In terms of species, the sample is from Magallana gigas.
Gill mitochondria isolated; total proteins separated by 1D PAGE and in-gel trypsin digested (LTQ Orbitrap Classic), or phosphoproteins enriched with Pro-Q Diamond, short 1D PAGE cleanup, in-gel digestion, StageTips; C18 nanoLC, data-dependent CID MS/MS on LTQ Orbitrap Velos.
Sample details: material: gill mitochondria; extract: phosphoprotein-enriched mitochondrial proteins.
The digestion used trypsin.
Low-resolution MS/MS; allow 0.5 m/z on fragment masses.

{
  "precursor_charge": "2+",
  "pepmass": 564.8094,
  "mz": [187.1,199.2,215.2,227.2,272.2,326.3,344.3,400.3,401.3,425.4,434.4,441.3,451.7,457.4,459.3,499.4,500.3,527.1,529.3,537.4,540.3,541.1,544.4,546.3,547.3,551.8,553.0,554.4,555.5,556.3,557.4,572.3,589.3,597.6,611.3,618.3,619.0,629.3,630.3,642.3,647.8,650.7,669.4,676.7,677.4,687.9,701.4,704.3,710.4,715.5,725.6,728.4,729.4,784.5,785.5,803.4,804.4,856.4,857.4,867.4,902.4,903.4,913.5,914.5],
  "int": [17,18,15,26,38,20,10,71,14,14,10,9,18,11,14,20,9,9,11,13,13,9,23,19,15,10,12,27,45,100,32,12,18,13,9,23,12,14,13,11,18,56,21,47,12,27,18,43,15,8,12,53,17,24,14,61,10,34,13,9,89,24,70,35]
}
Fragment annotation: a2 (187.1), b2 (215.2), y2 (272.2), b3-H2O (326.3), b3 (344.3), y3 (400.3), y3 M+1 (401.3), y8++ (457.4), b4 (459.3), y4 (499.4), y4 M+1 (500.3), prec-H2O++ (555.5), y5 (556.3), y5 M+1 (557.4), b5 (572.3), b6-H2O (611.3), b6 (629.3), y6 (669.4), b7-H2O (710.4), b7 (728.4), b7 M+1 (729.4), y7 (784.5), y7 M+1 (785.5), b8 (856.4), b8 M+1 (857.4), y8 (913.5), y8 M+1 (914.5)
Interpretation: TLEDLGVQPR via the M+1 peak
P(correct): 90%
Alternatives: LLVVDPETDK - 5%
More than one sequence is compatible with the scan.
Modifications: none | Theoretical neutral mass: 1126.5982 Da | Intensity explained: 49% | Bond coverage: 7 of 9 | Precursor neutral mass: 1127.604 Da (M+1 peak) | Stretches of unproven order: T1-L2, P9-R10